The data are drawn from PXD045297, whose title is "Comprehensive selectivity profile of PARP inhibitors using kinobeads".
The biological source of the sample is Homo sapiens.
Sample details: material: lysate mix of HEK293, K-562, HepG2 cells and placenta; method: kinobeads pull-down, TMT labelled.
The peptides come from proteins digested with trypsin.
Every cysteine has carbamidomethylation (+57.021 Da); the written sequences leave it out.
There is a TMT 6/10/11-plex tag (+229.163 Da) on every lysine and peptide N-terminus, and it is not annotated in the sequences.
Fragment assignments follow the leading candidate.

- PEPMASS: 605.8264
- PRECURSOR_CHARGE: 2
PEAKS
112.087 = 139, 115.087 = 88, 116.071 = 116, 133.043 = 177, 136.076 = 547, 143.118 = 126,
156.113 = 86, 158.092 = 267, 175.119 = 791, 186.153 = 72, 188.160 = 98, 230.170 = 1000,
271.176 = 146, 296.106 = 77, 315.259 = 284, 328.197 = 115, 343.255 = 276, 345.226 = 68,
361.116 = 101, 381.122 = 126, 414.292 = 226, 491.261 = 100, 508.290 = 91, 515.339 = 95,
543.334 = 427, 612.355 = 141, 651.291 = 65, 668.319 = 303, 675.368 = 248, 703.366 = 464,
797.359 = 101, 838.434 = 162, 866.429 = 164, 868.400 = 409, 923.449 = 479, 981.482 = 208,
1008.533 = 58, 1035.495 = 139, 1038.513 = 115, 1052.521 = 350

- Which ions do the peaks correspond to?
  y1 (175.119), y3 (345.226), y4 (508.290), y5 (668.319), y6 (797.359), y7 (868.400), b1 (343.255), b2 (414.292), b3 (543.334), b4 (703.366), b5 (866.429), b6 (923.449), y1-NH3 (158.092), y2-NH3 (271.176), y3-NH3 (328.197), y4-NH3 (491.261), y5-NH3 (651.291), a1 (315.259), a3 (515.339), a4 (675.368), a5 (838.434), int AEC (361.116), int CYG (381.122), immonium R-NH3 (112.087), immonium C(cam) (133.043), immonium Y (136.076), tag ion (230.170)

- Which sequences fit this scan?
  LAECYGLR
Assignment confidence: 0.99

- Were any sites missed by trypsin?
  Missed sites: 0.

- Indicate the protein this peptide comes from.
  Protein-tyrosine kinase 2-beta (PTK2B, Q14289), residues 86 to 93.